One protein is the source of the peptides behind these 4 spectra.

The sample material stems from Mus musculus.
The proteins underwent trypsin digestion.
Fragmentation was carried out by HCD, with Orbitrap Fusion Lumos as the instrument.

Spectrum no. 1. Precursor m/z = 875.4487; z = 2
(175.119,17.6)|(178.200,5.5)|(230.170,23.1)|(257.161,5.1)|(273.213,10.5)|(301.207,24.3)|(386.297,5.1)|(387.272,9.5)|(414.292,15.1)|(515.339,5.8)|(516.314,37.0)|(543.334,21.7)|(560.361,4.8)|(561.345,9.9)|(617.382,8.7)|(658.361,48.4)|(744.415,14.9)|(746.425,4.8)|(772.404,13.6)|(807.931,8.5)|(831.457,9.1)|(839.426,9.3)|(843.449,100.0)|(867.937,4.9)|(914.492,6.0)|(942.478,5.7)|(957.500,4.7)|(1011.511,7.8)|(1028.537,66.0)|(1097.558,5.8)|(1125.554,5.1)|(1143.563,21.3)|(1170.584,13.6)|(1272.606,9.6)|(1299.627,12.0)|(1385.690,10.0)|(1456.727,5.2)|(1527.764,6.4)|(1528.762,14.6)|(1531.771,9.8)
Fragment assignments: 175.12 = y(1), 230.17 = cleaved tag, 257.16 = y(2)-17, 273.21 = a(1), 301.21 = b(1), 386.30 = a(2), 387.27 = y(3), 414.29 = b(2), 515.34 = a(3), 516.31 = y(4), 543.33 = b(3), 658.36 = b(4), 744.42 = a(5), 772.40 = b(5), 831.46 = y(7), 843.45 = parent-64(2+), 914.49 = y(8)-64, 942.48 = b(7)-64, 1028.54 = y(9)-64, 1143.56 = y(10)-64, 1170.58 = b(9)-64, 1272.61 = y(11)-64, 1299.63 = b(10)-64, 1385.69 = y(12)-64
Best candidate: (tmt)-ALEN(deam)NM(ox)SLDEIVR
Assignment confidence: 98%

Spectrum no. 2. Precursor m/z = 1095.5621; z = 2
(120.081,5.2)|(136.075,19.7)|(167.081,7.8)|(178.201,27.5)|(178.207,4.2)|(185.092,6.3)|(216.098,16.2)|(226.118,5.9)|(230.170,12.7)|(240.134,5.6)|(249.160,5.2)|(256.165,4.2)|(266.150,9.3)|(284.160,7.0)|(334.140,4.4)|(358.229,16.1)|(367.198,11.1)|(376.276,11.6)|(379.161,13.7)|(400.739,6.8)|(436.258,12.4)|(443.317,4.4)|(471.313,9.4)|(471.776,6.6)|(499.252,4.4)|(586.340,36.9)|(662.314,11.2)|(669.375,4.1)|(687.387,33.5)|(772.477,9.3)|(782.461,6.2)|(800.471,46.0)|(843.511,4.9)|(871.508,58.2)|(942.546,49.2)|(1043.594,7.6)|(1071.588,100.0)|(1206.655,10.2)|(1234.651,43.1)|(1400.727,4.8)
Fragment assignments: 136.08 = imm. Y, 167.08 = int PS-18, 185.09 = int PS, 216.10 = int TN, 230.17 = cleaved tag, 256.17 = int LAA, 266.15 = int PSV-18, 284.16 = int PSV, 358.23 = b(1), 379.16 = int TNY, 443.32 = a(2), 471.31 = b(2), 499.25 = int PSVTN, 586.34 = b(3), 662.31 = int PSVTNY, 669.38 = b(4)-18, 687.39 = b(4), 772.48 = a(5), 782.46 = b(5)-18, 800.47 = b(5), 843.51 = a(6), 871.51 = b(6), 942.55 = b(7), 1043.59 = a(8), 1071.59 = b(8), 1206.66 = a(9), 1234.65 = b(9), 1400.73 = b(11)-18
Best candidate: (tmt)-QIDTLAAEYPSVTNYLY
Assignment confidence: 99%

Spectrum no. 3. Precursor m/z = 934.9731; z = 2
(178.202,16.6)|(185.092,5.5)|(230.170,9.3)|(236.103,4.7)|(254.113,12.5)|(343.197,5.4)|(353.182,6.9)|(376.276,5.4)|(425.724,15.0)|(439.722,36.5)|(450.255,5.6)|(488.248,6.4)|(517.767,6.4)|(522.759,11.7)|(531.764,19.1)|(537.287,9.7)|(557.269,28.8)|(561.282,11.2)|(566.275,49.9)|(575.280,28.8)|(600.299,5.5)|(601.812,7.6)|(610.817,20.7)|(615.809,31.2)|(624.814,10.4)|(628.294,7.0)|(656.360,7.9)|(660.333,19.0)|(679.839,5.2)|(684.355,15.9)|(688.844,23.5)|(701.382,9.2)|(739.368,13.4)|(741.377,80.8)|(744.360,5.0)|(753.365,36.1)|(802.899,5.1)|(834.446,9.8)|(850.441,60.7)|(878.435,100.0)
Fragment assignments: 185.09 = int PS, 230.17 = cleaved tag, 450.26 = b(2), 522.76 = b(8)-18(2+), 531.76 = b(8)(2+), 537.29 = b(3), 566.28 = b(9)-18(2+), 575.28 = b(9)(2+), 615.81 = b(10)-18(2+), 624.81 = b(10)(2+), 656.36 = a(4), 660.33 = b(11)(2+), 679.84 = b(12)-18(2+), 684.36 = b(4), 688.84 = b(12)(2+), 741.38 = b(5), 744.36 = b(13)-18(2+), 753.37 = b(13)(2+), 802.90 = b(14)(2+), 850.44 = a(6), 878.44 = b(6)
Best candidate: (tmt)-GYSFGHPSSVAGEVVF
Assignment confidence: 99%

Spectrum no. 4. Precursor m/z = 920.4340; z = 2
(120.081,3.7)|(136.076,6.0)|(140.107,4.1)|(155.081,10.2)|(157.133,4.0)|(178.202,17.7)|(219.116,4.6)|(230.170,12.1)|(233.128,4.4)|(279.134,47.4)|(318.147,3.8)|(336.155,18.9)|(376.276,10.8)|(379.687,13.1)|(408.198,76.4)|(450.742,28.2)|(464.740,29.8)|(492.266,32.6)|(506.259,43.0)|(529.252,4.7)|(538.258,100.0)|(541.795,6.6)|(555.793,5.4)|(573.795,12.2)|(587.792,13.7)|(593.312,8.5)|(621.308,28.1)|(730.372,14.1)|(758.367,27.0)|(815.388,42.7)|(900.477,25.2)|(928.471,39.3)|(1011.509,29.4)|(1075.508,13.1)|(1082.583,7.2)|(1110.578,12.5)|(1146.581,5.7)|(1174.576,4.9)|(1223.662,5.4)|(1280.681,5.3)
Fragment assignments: 120.08 = imm. F, 136.08 = imm. Y, 155.08 = int GP, 230.17 = cleaved tag, 279.13 = y(2), 318.15 = y(3)-18, 336.16 = y(3), 492.27 = b(2), 529.25 = b(7)-18(2+), 538.26 = b(7)(2+), 587.79 = b(8)(2+), 593.31 = a(3), 621.31 = b(3), 730.37 = a(4), 758.37 = b(4), 815.39 = b(5), 900.48 = a(6), 928.47 = b(6), 1011.51 = b(7)-64, 1075.51 = b(7), 1110.58 = b(8)-64, 1146.58 = a(8), 1174.58 = b(8), 1223.66 = b(9)-64, 1280.68 = b(10)-64
Best candidate: (tmt)-FDEHGIM(ox)VLGC(cam)GPY
Assignment confidence: 99%

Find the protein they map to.
Carbamoyl-phosphate synthase [ammonia], mitochondrial (Cps1, Q8C196).

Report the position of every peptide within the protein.
GYSFGHPSSVAGEVVF (58-73), ALENNMSLDEIVR (857-869), QIDTLAAEYPSVTNYLY (943-959), FDEHGIMVLGCGPY (971-984).

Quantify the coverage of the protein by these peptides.
Residues covered: 60; residues in the protein: 1500; coverage: 4%.